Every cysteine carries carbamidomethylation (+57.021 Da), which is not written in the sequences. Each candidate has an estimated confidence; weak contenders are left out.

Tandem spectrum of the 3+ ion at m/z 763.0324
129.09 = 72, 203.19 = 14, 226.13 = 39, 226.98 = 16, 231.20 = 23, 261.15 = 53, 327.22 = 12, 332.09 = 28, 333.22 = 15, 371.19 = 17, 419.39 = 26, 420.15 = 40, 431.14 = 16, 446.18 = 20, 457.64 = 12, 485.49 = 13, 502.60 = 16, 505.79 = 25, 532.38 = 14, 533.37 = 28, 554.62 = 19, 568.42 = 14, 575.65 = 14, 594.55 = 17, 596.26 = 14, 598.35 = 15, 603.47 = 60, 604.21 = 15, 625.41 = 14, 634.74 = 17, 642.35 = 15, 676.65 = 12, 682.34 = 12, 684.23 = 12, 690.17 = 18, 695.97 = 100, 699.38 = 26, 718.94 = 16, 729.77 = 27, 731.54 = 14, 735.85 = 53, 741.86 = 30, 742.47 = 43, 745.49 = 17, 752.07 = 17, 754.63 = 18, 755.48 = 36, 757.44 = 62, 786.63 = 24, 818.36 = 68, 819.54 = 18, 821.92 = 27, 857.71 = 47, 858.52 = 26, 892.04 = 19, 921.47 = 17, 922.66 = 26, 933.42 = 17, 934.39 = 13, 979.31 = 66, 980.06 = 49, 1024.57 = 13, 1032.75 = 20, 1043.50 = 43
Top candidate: TTKDQAAAENPKVDPTDESNR
ID confidence: 99%
Other candidates: nothing close
Molecular formula: C92H151N29O39; Theoretical neutral mass: 2286.0724 Da; Precursor error: +1.3 ppm; Share of listed intensity explained: 34%; Cleavages seen: 10 of 20; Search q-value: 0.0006; Protein: DUF3072 domain-containing protein (BK022_06860, A0A1S1PBB4); Taxon: Methylorubrum extorquens; Precursor neutral mass: 2286.075 Da; Order taken from the database: A8-N10, P11-V13, P15-D17, E18-R21
Peak annotations:
129.09 = 72 "?", 203.19 = 14 "b2", 226.13 = 39 "?", 226.98 = 16 "?", 231.20 = 23 "?", 261.15 = 53 "?", 327.22 = 12 "?", 332.09 = 28 "?", 333.22 = 15 "?", 371.19 = 17 "?", 419.39 = 26 "?", 420.15 = 40 "y11^3", 431.14 = 16 "?", 446.18 = 20 "b4", 457.64 = 12 "?", 485.49 = 13 "?", 502.60 = 16 "?", 505.79 = 25 "?", 532.38 = 14 "?", 533.37 = 28 "?", 554.62 = 19 "?", 568.42 = 14 "?", 575.65 = 14 "?", 594.55 = 17 "?", 596.26 = 14 "?", 598.35 = 15 "?", 603.47 = 60 "?", 604.21 = 15 "?", 625.41 = 14 "?", 634.74 = 17 "?", 642.35 = 15 "?", 676.65 = 12 "?", 682.34 = 12 "?", 684.23 = 12 "?", 690.17 = 18 "?", 695.97 = 100 "y19^3", 699.38 = 26 "?", 718.94 = 16 "?", 729.77 = 27 "?", 731.54 = 14 "?", 735.85 = 53 "b14^2", 741.86 = 30 "?", 742.47 = 43 "?", 745.49 = 17 "?", 752.07 = 17 "?", 754.63 = 18 "?", 755.48 = 36 "?", 757.44 = 62 "precursor-H2O^3", 786.63 = 24 "y14^2", 818.36 = 68 "y7", 819.54 = 18 "y7 13C", 821.92 = 27 "y15^2", 857.71 = 47 "y16^2", 858.52 = 26 "?", 892.04 = 19 "b17^2", 921.47 = 17 "y17^2", 922.66 = 26 "?", 933.42 = 17 "y8", 934.39 = 13 "?", 979.31 = 66 "y18^2", 980.06 = 49 "?", 1024.57 = 13 "?", 1032.75 = 20 "?", 1043.50 = 43 "?"

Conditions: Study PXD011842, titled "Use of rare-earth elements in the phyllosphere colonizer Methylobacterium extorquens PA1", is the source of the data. The sample was taken from Methylorubrum extorquens PA1. Recorded for this sample: strain: PA1; material: bacterial cells. Digestion enzyme: trypsin. Which instrument and fragmentation? Orbitrap Fusion and HCD. The fragment scans are low resolution (about ±0.5 m/z).